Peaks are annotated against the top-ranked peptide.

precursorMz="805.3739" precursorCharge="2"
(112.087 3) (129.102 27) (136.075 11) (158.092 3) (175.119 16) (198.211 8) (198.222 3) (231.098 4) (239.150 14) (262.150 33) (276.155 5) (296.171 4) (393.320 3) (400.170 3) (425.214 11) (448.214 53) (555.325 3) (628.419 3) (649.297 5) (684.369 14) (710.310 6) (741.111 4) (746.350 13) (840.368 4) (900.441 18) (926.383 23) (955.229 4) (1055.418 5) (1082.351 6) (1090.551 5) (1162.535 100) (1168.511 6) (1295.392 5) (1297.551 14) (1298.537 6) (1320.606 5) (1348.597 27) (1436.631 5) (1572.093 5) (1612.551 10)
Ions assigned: y1+ +R = 175.119; y2+ +S = 262.150; y4+ +GE = 448.214; y6+ +FD = 710.310; y8+ +SE = 926.383; y9+ +E = 1055.418; y10+ +L = 1168.511; y11+ +E = 1297.551; b4+ = 555.325; b5+ +E = 684.369; b7+ +SE = 900.441; b9+ +FD = 1162.535; b11+ +GE = 1348.597; y1-NH3+ = 158.092; y12-NH3+ = 1436.631; b2-NH3+ = 296.171; b3-NH3+ = 425.214; a1+ = 129.102; a11+ = 1320.606; R-NH3 immonium = 112.087
Assignment: [Carbamidomethyl]-VRELESEFDGESR (leaning, 70%)
Precursor neutral mass: 1608.733 Da

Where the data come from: The sample was obtained from Schistosoma mansoni. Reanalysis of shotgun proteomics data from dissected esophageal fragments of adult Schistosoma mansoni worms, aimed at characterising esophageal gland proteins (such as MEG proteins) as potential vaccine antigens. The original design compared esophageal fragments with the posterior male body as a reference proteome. Experimental condition: material: esophageal fragment of adult worm; time: adult, 45 days after mouse infection. Digested with trypsin. These spectra were measured on Q Exactive HF.